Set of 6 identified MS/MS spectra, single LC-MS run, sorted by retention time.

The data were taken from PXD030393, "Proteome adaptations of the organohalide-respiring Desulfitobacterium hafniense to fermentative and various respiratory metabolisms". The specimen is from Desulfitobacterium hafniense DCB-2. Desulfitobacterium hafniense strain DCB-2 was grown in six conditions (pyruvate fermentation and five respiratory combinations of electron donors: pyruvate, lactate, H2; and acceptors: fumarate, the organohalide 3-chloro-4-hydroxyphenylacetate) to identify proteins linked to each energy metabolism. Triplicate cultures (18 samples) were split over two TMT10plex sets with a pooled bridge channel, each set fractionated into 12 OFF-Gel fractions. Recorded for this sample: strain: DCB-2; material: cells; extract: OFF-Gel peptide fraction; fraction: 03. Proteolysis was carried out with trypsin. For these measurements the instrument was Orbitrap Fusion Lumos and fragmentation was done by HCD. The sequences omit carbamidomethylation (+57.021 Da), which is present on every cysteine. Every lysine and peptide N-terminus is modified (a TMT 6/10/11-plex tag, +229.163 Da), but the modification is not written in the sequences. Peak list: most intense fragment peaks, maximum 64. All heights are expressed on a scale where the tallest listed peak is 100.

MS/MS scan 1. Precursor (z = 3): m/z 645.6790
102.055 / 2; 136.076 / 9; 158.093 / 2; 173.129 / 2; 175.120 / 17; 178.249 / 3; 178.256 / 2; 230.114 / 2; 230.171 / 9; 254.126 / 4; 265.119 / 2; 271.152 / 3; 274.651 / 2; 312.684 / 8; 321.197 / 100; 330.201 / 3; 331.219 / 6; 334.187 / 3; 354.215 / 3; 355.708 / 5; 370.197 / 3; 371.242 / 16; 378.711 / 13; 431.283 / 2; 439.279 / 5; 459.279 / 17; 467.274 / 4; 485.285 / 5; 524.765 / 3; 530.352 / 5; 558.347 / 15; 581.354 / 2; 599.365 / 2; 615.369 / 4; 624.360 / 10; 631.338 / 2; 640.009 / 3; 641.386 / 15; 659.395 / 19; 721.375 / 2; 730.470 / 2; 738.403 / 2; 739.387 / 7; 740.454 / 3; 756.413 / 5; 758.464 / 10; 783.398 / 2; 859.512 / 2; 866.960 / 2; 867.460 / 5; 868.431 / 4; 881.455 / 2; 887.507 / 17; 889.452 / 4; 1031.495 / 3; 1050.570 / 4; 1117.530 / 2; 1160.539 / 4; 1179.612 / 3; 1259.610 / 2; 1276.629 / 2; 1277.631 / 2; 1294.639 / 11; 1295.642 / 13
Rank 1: TQVTVEYEDNRPVR 0.99
Share of listed intensity explained: 85%
Annotated peaks: {"321.197": "y5^2", "659.395": "b4", "175.120": "y1", "459.279": "b2", "887.507": "b6", "371.242": "y3", "558.347": "b3", "641.386": "y5", "1295.642": "b9 iso1", "378.711": "y6^2", "1294.639": "b9", "758.464": "b5", "624.360": "y5-NH3", "136.076": "imm(Y)", "230.171": "whole tag", "312.684": "y5-NH3^2", "739.387": "y6-NH3", "331.219": "b1", "756.413": "y6", "530.352": "a3", "467.274": "internal NRPV", "868.431": "y7-NH3", "1050.570": "b7", "1160.539": "y9-NH3", "354.215": "y3-NH3", "524.765": "y8^2", "1179.612": "b8", "1031.495": "y8-NH3", "740.454": "b5-H2O", "271.152": "internal NR", "640.009": "precursor-NH3^3", "370.197": "y6-NH3^2", "158.093": "y1-NH3", "730.470": "a5", "102.055": "imm(E)", "738.403": "y6-H2O", "859.512": "a6", "1277.631": "y10 iso1", "1276.629": "y10", "431.283": "a2", "1259.610": "y10-NH3"}

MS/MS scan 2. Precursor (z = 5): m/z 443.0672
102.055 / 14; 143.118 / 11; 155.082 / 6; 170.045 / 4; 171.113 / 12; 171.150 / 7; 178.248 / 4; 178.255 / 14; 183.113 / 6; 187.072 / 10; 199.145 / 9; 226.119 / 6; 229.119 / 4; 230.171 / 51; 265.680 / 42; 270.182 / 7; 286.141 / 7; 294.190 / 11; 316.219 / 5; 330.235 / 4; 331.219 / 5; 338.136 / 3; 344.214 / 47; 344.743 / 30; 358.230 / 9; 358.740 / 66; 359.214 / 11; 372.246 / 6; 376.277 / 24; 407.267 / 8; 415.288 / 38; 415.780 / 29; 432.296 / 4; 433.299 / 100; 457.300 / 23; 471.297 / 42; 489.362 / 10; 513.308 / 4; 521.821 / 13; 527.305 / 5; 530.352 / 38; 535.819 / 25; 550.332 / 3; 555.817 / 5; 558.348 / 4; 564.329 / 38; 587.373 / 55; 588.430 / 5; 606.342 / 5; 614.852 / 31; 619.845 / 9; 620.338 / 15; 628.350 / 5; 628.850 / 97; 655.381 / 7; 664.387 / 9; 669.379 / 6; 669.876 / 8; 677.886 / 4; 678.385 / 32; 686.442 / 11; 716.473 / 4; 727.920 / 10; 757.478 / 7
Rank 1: EKPQEGEVVAVGPGK 0.99
Share of listed intensity explained: 75%
Annotated peaks: {"433.299": "y2", "628.850": "b7^2", "358.740": "b2^2", "587.373": "y4", "230.171": "whole tag", "471.297": "b4^2", "265.680": "y3^2", "415.288": "y2-H2O", "564.329": "b6^2", "530.352": "y3", "678.385": "b8^2", "535.819": "b5^2", "376.277": "y1", "620.338": "b7-NH3^2", "102.055": "imm(E)", "171.113": "internal VA", "143.118": "internal VA-CO", "359.214": "b1", "294.190": "y4^2", "686.442": "y5", "187.072": "internal EG", "727.920": "b9^2", "619.845": "b7-H2O^2", "199.145": "internal VV", "669.876": "b8-NH3^2", "407.267": "b3^2", "286.141": "internal GEV", "757.478": "y6", "171.150": "internal VV-CO", "270.182": "internal VVA", "155.082": "internal GP", "669.379": "b8-H2O^2", "226.119": "internal PQ", "555.817": "b6-NH3^2", "527.305": "b5-NH3^2", "331.219": "a1", "716.473": "b2", "229.119": "internal EV"}

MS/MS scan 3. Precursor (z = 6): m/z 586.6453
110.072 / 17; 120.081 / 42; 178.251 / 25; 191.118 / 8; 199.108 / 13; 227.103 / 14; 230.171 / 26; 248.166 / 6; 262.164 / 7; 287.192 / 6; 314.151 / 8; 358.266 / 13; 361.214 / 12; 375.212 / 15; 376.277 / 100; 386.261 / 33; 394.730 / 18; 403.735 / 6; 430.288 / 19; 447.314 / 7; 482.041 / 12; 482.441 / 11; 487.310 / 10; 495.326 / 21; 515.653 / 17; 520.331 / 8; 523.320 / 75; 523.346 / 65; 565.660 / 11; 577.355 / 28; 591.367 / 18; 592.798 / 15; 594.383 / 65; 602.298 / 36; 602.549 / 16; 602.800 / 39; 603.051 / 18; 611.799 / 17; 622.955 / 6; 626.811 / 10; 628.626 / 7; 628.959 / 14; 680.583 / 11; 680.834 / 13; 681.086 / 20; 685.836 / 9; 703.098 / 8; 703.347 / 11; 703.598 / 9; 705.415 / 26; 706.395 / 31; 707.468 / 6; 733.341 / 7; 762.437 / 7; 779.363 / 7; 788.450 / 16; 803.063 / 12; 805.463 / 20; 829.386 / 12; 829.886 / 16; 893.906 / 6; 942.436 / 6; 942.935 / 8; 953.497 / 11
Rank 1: GVHPETGEADERHSSDKDPFSALAFK 0.90
Share of listed intensity explained: 51%
Annotated peaks: {"376.277": "y1", "523.320": "b3", "523.346": "y2", "594.383": "y3", "120.081": "imm(F)", "602.800": "b10-H2O^2", "386.261": "b2", "577.355": "y3-NH3", "230.171": "whole tag", "495.326": "a3", "611.799": "b10^2", "110.072": "imm(H)", "375.212": "b5^2", "227.103": "internal PE", "199.108": "internal PE-CO", "358.266": "a2", "262.164": "b3^2", "707.468": "y4", "287.192": "b1"}

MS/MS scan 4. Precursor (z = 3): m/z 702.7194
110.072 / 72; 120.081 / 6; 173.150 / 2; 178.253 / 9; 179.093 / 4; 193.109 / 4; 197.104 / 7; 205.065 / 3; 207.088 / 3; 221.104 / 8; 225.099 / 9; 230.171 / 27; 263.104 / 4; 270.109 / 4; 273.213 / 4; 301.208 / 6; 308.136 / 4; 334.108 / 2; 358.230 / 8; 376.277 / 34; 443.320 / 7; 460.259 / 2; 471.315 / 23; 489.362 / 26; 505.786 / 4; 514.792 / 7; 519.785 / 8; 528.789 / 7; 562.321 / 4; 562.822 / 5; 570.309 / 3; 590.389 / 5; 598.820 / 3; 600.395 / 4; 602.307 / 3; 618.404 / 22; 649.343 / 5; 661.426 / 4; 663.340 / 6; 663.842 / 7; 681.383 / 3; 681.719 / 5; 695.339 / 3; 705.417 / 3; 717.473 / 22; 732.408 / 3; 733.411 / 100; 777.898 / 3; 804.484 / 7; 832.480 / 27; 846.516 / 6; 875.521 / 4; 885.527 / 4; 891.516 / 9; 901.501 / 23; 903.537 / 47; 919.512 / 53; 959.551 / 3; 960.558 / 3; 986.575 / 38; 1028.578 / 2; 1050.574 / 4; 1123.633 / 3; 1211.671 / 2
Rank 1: AGLFDVSHM(ox)GEVELK 0.99
Share of listed intensity explained: 85%
Annotated peaks: {"733.411": "b5", "110.072": "imm(H)", "919.512": "b7", "903.537": "y6", "986.575": "y7-CH4SO", "376.277": "y1", "230.171": "whole tag", "832.480": "b6", "489.362": "y2", "901.501": "b7-H2O", "471.315": "b3", "717.473": "y4", "618.404": "y3", "891.516": "a7", "225.099": "internal SH", "358.230": "b2", "519.785": "b8-H2O^2", "804.484": "a6", "197.104": "internal SH-CO", "528.789": "b8^2", "443.320": "a3", "846.516": "y5", "301.208": "b1", "120.081": "imm(F)", "681.719": "precursor-CH4SO^3 iso1", "263.104": "internal FD", "600.395": "y3-H2O", "273.213": "a1", "1050.574": "y7", "885.527": "y6-H2O", "1123.633": "y8-CH4SO", "681.383": "precursor-CH4SO^3", "695.339": "b11^2", "602.307": "b9^2", "207.088": "internal SH-H2O", "205.065": "internal M(ox)G", "705.417": "a5", "334.108": "internal M(ox)GE"}

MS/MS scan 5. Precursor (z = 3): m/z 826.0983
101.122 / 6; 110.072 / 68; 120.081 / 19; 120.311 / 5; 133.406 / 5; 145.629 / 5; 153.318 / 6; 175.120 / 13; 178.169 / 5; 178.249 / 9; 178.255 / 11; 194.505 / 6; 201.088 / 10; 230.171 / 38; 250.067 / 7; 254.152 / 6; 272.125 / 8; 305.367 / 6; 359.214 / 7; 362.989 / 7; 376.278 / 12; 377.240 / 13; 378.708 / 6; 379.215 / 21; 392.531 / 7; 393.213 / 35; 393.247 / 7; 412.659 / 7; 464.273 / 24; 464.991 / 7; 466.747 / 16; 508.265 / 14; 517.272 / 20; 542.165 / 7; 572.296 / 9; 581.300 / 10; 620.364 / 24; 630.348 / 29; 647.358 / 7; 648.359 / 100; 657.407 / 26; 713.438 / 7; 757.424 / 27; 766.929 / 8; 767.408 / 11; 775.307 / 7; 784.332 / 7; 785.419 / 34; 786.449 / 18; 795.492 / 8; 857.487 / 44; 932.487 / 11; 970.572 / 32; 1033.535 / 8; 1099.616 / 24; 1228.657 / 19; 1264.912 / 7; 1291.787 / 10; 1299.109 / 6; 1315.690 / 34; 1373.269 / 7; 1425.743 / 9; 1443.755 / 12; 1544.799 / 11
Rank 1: FSPSHFTQSEEIAEAIQAVR 0.99
Share of listed intensity explained: 76%
Annotated peaks: {"648.359": "b4", "110.072": "imm(H)", "857.487": "y8", "230.171": "whole tag", "393.213": "b5^2", "785.419": "b5", "1315.690": "y12", "970.572": "y9", "630.348": "b4-H2O", "757.424": "a5", "657.407": "y6", "620.364": "a4", "1099.616": "y10", "464.273": "b2", "517.272": "b7^2", "1228.657": "y11", "120.081": "imm(F)", "786.449": "y7", "466.747": "b6^2", "508.265": "b7-H2O^2", "175.120": "y1", "377.240": "b1", "1443.755": "y13", "932.487": "b6", "767.408": "b5-H2O", "1544.799": "y14", "201.088": "internal AE", "581.300": "b8^2", "572.296": "b8-H2O^2", "1425.743": "y13-H2O", "1033.535": "b7", "272.125": "internal SPS"}

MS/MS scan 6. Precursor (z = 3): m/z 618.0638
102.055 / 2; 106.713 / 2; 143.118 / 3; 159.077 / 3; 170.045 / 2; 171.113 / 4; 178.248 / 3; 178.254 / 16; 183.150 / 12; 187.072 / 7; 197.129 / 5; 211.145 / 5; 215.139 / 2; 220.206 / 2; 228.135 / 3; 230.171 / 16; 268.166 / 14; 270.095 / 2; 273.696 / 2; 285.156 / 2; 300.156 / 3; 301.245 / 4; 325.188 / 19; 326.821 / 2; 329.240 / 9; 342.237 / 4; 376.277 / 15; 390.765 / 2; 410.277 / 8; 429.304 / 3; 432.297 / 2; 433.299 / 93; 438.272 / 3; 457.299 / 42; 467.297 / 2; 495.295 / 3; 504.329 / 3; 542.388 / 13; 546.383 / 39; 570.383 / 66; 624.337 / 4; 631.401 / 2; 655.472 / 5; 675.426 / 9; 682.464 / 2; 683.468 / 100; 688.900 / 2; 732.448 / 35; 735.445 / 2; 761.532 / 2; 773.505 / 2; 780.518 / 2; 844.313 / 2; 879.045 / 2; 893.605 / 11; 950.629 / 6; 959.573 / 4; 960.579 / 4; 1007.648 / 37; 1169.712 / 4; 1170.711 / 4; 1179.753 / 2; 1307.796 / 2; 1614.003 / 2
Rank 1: VQIIPLGGLGEIGK 0.99
Share of listed intensity explained: 88%
Annotated peaks: {"683.468": "b4", "433.299": "y2", "570.383": "b3", "457.299": "b2", "546.383": "y3", "1007.648": "b8", "732.448": "y5", "325.188": "internal PLGG", "230.171": "whole tag", "376.277": "y1", "268.166": "internal PLG", "542.388": "a3", "183.150": "internal IP-CO", "893.605": "b6", "329.240": "b1", "675.426": "y4", "187.072": "internal GE", "950.629": "b7", "211.145": "internal IP", "655.472": "a4", "301.245": "a1", "960.579": "y8 iso1", "1170.711": "y10 iso1", "171.113": "internal LG", "959.573": "y8", "1169.712": "y10", "143.118": "internal LG-CO", "228.135": "internal LGG", "438.272": "internal PLGGL", "300.156": "internal LGE", "495.295": "internal PLGGLG", "429.304": "a2", "159.077": "internal GE-CO", "273.696": "y3^2", "285.156": "internal GGLG", "780.518": "b5", "102.055": "imm(E)"}